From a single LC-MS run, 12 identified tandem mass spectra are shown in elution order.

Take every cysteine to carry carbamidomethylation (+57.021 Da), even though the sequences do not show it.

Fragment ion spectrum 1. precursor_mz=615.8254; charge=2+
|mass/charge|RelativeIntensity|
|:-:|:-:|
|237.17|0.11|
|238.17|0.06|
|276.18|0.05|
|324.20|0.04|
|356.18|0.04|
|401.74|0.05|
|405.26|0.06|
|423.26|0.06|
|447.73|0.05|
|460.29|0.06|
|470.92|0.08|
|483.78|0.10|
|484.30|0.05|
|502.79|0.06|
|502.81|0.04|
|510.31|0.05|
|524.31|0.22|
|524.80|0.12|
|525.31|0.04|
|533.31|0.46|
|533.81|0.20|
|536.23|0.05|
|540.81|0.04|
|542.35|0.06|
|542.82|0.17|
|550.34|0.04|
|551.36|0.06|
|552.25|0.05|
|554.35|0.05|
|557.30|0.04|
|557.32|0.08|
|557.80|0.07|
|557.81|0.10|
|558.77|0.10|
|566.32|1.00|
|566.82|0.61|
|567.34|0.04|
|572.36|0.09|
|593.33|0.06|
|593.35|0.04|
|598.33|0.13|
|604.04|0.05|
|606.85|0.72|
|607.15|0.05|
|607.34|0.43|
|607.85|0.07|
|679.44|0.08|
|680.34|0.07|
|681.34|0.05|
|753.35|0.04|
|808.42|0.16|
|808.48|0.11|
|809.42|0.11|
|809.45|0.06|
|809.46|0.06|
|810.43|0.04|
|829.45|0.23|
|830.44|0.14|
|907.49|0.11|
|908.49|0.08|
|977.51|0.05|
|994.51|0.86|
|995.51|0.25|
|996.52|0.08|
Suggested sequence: VHSVKKEQEF (0.99)
Peak labels: 552.25 = y4 | 907.49 = y7 | 994.51 = y8 | 566.32 = y9²⁺ | 237.17 = b2 | 324.20 = b3 | 551.36 = b5 | 679.44 = b6 | 977.51 = y8-NH3 | 557.32 = y9-H2O²⁺ | 533.31 = b5-H2O or b9²⁺ | 808.42 = y6 or b7 | 606.85 = precursor-H2O²⁺ | 995.51 = y8 13C

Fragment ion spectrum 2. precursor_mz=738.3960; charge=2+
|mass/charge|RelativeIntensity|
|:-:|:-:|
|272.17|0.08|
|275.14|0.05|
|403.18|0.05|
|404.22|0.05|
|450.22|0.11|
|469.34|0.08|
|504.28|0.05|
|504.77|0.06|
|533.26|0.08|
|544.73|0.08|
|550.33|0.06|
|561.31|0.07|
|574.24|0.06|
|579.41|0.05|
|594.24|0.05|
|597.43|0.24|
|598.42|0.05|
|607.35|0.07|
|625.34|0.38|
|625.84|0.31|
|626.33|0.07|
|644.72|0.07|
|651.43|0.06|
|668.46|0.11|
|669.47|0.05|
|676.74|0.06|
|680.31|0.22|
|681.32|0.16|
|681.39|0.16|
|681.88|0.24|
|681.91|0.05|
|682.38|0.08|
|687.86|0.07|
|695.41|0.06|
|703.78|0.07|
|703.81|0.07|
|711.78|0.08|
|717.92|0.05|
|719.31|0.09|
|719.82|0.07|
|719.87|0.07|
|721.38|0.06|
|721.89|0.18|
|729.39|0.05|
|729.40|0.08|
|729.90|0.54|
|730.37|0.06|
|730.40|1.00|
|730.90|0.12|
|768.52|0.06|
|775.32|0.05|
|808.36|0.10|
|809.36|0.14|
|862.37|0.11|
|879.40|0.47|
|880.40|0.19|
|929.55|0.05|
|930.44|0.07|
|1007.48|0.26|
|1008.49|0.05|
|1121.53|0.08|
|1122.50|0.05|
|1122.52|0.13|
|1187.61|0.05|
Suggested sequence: LLKNKAQFEDRN (0.99)
Peak labels: 404.22 = y3 | 533.26 = y4 | 680.31 = y5 | 808.36 = y6 | 879.40 = y7 | 1007.48 = y8 | 504.28 = y8²⁺ | 1121.53 = y9 | 561.31 = y9²⁺ | 625.34 = y10²⁺ | 681.88 = y11²⁺ | 469.34 = b4 | 597.43 = b5 | 668.46 = b6 | 1187.61 = b10 | 272.17 = y2-NH3 | 862.37 = y7-NH3 | 579.41 = b5-H2O | 651.43 = b6-NH3 | 768.52 = a7 | 729.40 = precursor-H2O²⁺ | 598.42 = b5 13C | 669.47 = b6 13C | 880.40 = y7 13C | 1008.49 = y8 13C | 1122.50 = y9 13C

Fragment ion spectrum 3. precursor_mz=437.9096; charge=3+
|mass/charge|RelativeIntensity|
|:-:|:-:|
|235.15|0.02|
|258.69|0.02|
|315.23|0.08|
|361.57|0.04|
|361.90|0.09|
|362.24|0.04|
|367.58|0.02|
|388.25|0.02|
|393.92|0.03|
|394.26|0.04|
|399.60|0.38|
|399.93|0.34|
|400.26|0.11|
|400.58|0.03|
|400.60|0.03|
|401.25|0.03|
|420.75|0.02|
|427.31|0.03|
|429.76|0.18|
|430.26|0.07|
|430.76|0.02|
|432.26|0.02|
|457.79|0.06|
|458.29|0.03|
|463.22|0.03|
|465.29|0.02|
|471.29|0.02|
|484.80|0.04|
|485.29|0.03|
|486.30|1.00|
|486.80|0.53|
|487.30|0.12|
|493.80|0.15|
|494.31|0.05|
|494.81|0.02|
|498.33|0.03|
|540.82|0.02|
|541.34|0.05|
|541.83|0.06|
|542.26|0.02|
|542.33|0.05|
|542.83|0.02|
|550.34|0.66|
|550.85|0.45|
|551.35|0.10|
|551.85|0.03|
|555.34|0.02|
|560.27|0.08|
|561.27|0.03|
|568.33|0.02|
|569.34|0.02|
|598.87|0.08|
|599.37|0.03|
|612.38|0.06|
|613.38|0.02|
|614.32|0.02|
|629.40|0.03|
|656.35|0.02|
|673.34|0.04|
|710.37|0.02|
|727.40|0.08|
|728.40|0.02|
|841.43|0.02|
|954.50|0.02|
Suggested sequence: DPKGGLDNARRL (0.99)
Peak labels: 629.40 = y5 | 457.79 = y8²⁺ | 486.30 = y9²⁺ | 550.34 = y10²⁺ | 598.87 = y11²⁺ | 568.33 = b6 | 498.33 = y4-NH3 | 612.38 = y5-NH3 | 727.40 = y6-NH3 | 399.60 = b8²⁺ or y11³⁺ | 613.38 = y5-NH3 13C | 728.40 = y6-NH3 13C

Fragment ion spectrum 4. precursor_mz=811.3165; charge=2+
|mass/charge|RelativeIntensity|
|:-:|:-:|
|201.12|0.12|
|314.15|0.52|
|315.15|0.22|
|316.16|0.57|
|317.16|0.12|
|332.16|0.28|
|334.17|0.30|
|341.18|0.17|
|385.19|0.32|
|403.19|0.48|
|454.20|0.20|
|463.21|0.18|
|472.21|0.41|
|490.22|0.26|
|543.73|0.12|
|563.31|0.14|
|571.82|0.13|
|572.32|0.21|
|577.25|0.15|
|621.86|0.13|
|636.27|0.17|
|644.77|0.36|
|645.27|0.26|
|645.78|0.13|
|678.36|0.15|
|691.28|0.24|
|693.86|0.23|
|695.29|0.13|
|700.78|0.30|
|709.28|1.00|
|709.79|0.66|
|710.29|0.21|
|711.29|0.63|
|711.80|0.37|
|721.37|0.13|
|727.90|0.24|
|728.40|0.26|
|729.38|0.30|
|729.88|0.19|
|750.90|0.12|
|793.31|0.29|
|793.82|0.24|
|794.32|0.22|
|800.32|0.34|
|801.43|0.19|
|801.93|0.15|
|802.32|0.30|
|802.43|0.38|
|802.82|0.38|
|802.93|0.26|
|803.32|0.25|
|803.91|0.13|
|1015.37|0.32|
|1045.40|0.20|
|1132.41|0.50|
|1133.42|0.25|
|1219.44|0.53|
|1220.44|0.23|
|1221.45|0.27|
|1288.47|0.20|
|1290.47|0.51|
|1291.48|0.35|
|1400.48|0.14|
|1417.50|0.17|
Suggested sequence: EAMASSNMHEAEEW (0.99)
Peak labels: 334.17 = y2 | 463.21 = y3 | 800.32 = y6 | 1045.40 = y8 | 1132.41 = y9 | 1219.44 = y10 | 1290.47 = y11 | 711.29 = y12²⁺ | 201.12 = b2 | 332.16 = b3 | 403.19 = b4 | 490.22 = b5 | 577.25 = b6 | 691.28 = b7 | 1288.47 = b12 | 644.77 = b12²⁺ | 1417.50 = b13 | 709.28 = b13²⁺ | 316.16 = y2-H2O | 645.27 = y5-H2O | 314.15 = b3-H2O | 385.19 = b4-H2O | 472.21 = b5-H2O | 1400.48 = b13-NH3 | 802.43 = precursor-H2O²⁺ | 801.43 = y6 13C | 1133.42 = y9 13C | 1220.44 = y10 13C | 1291.48 = y11 13C

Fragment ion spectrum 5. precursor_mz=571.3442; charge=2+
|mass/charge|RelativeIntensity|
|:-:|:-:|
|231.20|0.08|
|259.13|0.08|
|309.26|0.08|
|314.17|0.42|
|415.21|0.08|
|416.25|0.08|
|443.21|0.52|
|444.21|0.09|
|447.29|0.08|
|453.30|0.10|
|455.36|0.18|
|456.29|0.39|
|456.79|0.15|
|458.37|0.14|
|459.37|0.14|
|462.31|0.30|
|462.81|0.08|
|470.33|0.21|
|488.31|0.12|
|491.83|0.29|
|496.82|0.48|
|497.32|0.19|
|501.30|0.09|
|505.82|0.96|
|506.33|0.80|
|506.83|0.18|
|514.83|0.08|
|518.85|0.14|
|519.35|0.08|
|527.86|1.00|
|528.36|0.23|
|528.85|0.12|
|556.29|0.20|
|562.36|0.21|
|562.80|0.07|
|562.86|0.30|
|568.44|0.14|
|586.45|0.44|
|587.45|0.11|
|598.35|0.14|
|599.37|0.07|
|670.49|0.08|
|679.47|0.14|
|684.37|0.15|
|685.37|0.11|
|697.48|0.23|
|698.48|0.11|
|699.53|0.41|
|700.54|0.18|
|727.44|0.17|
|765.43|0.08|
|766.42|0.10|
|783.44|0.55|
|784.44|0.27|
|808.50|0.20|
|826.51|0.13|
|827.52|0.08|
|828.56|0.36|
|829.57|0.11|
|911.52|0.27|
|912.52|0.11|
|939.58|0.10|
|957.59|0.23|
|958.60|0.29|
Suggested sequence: SPEELKVKVL (0.99)
Peak labels: 231.20 = y2 | 458.37 = y4 | 586.45 = y5 | 699.53 = y6 | 828.56 = y7 | 957.59 = y8 | 527.86 = y9²⁺ | 314.17 = b3 | 443.21 = b4 | 556.29 = b5 | 684.37 = b6 | 783.44 = b7 | 911.52 = b8 | 456.29 = b8²⁺ | 505.82 = b9²⁺ | 939.58 = y8-H2O | 765.43 = b7-H2O | 766.42 = b7-NH3 | 447.29 = b8-H2O²⁺ | 415.21 = a4 | 562.36 = precursor-H2O²⁺ | 444.21 = b4 13C | 587.45 = y5 13C | 700.54 = y6 13C | 784.44 = b7 13C | 829.57 = y7 13C | 912.52 = b8 13C

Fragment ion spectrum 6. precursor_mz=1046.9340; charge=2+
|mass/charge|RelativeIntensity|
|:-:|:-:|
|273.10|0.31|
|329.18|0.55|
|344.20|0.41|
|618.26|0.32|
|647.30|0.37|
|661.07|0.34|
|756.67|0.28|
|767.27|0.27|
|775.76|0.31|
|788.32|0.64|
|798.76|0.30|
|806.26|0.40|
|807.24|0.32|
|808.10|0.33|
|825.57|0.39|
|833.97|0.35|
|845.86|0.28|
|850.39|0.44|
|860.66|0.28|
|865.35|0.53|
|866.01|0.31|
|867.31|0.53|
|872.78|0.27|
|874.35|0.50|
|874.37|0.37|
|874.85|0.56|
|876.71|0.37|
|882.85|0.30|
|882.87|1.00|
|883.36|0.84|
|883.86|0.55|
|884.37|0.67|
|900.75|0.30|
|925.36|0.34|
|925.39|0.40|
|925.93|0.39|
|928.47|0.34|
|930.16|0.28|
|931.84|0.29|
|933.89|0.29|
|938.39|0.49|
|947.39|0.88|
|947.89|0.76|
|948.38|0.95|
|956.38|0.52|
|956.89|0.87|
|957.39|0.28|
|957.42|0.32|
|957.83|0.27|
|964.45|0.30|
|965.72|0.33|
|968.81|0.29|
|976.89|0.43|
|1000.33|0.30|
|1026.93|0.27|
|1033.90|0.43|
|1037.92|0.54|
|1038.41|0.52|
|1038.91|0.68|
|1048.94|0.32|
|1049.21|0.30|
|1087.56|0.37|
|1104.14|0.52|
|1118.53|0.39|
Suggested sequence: TFEGETGKNPDEEDNTFY (0.90)
Peak labels: 329.18 = y2 | 788.32 = y6 | 850.39 = b8 | 964.45 = b9 | 882.85 = b16²⁺ | 647.30 = b6-H2O | 1037.92 = precursor-H2O²⁺

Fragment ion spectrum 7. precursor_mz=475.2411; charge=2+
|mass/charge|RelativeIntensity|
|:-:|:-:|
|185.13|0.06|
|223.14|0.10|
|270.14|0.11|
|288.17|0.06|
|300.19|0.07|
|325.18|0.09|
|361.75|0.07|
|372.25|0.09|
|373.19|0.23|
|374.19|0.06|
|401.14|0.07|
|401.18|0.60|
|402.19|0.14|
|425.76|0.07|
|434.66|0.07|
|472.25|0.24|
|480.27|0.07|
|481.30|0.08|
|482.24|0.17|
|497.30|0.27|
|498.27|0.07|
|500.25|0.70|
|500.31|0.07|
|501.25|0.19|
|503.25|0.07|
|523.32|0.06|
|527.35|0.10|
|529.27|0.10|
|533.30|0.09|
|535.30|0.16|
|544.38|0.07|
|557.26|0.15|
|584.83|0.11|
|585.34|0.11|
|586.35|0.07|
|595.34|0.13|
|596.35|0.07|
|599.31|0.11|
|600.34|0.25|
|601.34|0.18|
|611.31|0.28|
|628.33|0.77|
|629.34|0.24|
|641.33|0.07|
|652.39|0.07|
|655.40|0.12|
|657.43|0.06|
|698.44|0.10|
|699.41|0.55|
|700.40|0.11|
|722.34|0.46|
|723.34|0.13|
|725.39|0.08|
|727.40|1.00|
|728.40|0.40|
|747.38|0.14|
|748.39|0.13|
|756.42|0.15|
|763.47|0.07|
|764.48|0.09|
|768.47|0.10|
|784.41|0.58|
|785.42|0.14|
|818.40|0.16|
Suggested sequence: KVPDGMVGF (0.99)
Peak labels: 223.14 = y2 | 722.34 = y7 | 325.18 = b3 | 497.30 = b5 | 628.33 = b6 | 727.40 = b7 | 784.41 = b8 | 480.27 = b5-NH3 | 611.31 = b6-NH3 | 600.34 = a6 | 756.42 = a8 | 498.27 = b5 13C | 629.34 = b6 13C | 723.34 = y7 13C | 728.40 = b7 13C | 785.42 = b8 13C

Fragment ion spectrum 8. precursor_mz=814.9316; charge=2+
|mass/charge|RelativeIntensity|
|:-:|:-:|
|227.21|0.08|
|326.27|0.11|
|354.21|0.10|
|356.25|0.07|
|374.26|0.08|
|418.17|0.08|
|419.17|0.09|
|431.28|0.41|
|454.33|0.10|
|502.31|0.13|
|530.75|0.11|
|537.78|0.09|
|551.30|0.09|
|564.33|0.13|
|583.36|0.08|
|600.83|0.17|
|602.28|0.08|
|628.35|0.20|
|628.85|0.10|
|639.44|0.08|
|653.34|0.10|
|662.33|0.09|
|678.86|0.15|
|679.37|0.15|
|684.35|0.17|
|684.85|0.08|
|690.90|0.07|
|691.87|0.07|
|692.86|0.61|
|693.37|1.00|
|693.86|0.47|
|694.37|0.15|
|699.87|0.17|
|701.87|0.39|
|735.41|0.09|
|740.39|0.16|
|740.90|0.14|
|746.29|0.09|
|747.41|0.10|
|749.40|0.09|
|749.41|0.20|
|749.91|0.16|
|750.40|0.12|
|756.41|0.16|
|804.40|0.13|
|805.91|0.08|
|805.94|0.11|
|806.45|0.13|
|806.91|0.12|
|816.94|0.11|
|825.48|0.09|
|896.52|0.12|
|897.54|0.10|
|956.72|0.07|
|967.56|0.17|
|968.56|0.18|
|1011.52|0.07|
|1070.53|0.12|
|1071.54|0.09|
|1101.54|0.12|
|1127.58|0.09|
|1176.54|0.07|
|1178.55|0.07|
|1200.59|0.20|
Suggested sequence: LLVQGKGEAACQELL (0.99)
Peak labels: 374.26 = y3 | 502.31 = y4 | 662.33 = y5 | 804.40 = y7 | 701.87 = y13²⁺ | 326.27 = b3 | 454.33 = b4 | 639.44 = b6 | 825.48 = b8 | 896.52 = b9 | 967.56 = b10 | 1127.58 = b11 | 356.25 = y3-H2O | 1101.54 = y10-NH3 | 679.37 = b7-NH3 | 692.86 = b13²⁺ or y13-H2O²⁺ | 805.94 = precursor-H2O²⁺

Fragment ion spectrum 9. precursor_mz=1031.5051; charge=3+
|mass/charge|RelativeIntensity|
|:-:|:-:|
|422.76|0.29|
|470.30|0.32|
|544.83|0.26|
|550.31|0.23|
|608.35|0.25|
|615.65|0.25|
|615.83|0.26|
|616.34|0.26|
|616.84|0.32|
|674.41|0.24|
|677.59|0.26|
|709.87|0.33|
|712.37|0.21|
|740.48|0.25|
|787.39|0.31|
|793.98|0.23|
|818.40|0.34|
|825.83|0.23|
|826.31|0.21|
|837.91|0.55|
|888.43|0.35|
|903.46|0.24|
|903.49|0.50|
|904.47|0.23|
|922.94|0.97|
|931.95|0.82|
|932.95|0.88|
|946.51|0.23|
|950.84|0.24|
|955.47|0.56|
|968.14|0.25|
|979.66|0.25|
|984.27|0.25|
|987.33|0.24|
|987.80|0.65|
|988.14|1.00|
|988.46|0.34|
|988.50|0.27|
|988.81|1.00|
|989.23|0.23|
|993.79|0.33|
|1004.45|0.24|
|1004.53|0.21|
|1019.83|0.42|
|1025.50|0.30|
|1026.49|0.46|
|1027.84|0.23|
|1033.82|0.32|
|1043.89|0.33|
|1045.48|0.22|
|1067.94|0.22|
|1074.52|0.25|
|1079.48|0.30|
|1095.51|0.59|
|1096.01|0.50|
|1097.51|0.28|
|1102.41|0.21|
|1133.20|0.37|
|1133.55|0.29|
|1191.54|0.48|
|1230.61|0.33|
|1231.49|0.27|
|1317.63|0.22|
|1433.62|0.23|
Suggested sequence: VRQSQIQVFEDGADTTSPETPDSSASKVL (0.90)
Peak labels: 903.49 = y9 | 1004.45 = y10 | 1133.55 = y11 | 1230.61 = y12 | 615.83 = y12²⁺ | 1317.63 = y13 | 709.87 = y14²⁺ | 1191.54 = y23²⁺ | 712.37 = b6 | 470.30 = b8²⁺ | 608.35 = b10²⁺ | 787.39 = b14²⁺ | 837.91 = b15²⁺ | 888.43 = b16²⁺ | 931.95 = b17²⁺ | 1045.48 = b19²⁺ | 1095.51 = b20²⁺ | 988.14 = b28³⁺ | 674.41 = y7-NH3 | 1025.50 = precursor-H2O³⁺ | 904.47 = y9 13C | 1231.49 = y12 13C

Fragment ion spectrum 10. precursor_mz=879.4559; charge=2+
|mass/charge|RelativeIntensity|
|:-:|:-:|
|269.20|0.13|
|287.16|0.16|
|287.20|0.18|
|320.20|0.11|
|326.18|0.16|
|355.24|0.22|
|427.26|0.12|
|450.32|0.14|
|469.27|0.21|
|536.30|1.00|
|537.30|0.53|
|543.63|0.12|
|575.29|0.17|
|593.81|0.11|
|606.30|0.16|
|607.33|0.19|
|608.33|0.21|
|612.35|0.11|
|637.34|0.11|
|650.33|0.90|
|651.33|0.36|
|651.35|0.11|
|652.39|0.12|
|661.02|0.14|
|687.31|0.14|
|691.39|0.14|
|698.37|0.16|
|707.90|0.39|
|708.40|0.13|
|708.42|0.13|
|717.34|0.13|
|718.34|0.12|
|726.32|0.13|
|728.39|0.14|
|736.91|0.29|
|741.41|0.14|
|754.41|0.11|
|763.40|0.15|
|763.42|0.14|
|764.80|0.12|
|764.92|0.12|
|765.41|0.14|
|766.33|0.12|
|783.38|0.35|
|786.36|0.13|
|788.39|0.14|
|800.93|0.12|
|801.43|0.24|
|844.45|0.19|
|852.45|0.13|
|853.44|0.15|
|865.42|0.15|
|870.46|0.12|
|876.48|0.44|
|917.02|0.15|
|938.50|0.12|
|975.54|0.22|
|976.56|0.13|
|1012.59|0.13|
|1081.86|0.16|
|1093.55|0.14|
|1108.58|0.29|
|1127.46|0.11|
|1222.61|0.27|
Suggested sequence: ASAGGPDNLVLLNPEKY (0.99)
Peak labels: 536.30 = y4 | 650.33 = y5 | 763.40 = y6 | 876.48 = y7 | 975.54 = y8 | 707.90 = y12²⁺ | 764.92 = y14²⁺ | 287.20 = b4 | 783.38 = b9 | 1108.58 = b12 | 1222.61 = b13 | 269.20 = b4-H2O | 326.18 = b5-H2O | 765.41 = b9-H2O | 865.42 = b10-NH3 | 870.46 = precursor-H2O²⁺ | 651.33 = y5 13C | 976.56 = y8 13C

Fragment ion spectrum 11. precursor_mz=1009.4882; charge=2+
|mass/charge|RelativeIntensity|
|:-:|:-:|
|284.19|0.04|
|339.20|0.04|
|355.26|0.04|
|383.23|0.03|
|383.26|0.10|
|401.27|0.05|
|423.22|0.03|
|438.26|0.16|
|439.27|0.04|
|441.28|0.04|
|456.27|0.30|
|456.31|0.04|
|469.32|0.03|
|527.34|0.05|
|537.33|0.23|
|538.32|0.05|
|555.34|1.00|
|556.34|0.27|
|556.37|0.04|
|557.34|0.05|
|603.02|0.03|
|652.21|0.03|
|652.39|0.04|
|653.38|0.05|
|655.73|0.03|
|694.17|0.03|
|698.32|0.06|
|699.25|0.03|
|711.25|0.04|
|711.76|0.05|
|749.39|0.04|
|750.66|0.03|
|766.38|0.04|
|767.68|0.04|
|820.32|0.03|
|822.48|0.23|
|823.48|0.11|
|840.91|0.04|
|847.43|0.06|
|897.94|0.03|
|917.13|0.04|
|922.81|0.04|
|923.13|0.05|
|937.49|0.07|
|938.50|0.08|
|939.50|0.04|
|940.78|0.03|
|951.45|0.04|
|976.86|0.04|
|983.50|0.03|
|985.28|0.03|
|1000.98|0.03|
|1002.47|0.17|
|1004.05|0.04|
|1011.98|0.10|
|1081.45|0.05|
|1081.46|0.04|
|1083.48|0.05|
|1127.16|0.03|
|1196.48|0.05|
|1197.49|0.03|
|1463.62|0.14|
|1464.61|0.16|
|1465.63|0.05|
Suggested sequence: ATPSVVPGLDPGTQTSSQEF (0.90)
Peak labels: 423.22 = y3 | 698.32 = y6 | 1081.45 = y10 | 1196.48 = y11 | 1463.62 = y14 | 456.27 = b5 | 555.34 = b6 | 652.39 = b7 | 822.48 = b9 | 937.49 = b10 | 339.20 = b4-H2O | 438.26 = b5-H2O | 537.33 = b6-H2O | 527.34 = a6 | 556.34 = b6 13C | 699.25 = y6 13C | 823.48 = b9 13C | 1197.49 = y11 13C | 1464.61 = y14 13C

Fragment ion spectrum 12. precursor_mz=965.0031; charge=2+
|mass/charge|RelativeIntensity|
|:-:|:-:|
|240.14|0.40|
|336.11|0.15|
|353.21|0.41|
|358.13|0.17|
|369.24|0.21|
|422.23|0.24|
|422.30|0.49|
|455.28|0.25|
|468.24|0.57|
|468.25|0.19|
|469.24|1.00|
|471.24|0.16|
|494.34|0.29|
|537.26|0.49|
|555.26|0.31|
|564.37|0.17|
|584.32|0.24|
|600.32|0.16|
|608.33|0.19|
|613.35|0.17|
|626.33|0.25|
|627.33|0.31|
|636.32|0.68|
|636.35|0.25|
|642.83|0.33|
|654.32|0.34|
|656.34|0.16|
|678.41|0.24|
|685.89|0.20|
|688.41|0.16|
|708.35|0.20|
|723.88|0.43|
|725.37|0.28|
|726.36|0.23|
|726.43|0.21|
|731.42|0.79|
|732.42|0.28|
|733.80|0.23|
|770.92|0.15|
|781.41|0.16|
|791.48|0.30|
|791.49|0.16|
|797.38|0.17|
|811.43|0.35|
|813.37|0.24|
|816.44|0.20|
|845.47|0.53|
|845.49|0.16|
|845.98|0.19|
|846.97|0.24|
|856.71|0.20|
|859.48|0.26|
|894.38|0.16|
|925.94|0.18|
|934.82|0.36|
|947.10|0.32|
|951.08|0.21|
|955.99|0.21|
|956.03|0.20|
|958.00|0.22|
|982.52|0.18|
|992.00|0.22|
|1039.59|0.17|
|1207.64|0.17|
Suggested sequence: [-17.0265]-QQIDSVANADIINAAKKF (0.99)
Peak labels: 422.30 = y3 | 564.37 = y5 | 678.41 = y6 | 791.48 = y7 | 731.42 = y14²⁺ | 845.47 = y16²⁺ | 240.14 = b2 | 353.21 = b3 | 468.24 = b4 | 555.26 = b5 | 654.32 = b6 | 725.37 = b7 | 336.11 = b3-NH3 | 537.26 = b5-H2O | 636.32 = b6-H2O | 708.35 = b7-NH3 | 626.33 = a6 | 811.43 = a8 | 955.99 = precursor-H2O²⁺

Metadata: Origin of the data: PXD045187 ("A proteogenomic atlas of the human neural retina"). Sample: Homo sapiens. Protease used: chymotrypsin. The measurements were made on timsTOF Pro 2. Fragment tolerance: 0.5 m/z.